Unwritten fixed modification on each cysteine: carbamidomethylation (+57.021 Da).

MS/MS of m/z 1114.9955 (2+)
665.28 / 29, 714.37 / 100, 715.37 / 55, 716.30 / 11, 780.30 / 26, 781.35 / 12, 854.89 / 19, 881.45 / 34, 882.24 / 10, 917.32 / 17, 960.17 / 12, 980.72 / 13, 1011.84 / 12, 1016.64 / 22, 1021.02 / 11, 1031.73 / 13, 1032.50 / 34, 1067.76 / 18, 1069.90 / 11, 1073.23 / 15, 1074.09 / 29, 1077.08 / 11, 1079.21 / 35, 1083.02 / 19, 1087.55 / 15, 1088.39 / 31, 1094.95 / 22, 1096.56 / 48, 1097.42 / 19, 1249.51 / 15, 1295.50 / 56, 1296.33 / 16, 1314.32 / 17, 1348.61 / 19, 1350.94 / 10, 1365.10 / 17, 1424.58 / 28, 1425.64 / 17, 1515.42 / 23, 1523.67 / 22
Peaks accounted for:
1295.50: y13
881.45: y9
665.28: y7
1424.58: y14
780.30: y8
1523.67: y15
1348.61: b11
1425.64: y14 isotope
917.32: b7-NH3
1296.33: y13 isotope
1249.51: b10
781.35: y8 isotope
Putative peptide: IWENYVEGEEVTN(deam)GSASESK (85%)
Error: +0.3 ppm
Matched intensity: 31%
Cleavages seen: 7 of 19
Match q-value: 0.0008

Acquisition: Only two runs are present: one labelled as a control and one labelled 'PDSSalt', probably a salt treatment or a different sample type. The protease here was trypsin. Precursors were fragmented using CID. The fragment scans are low resolution (about ±0.5 m/z).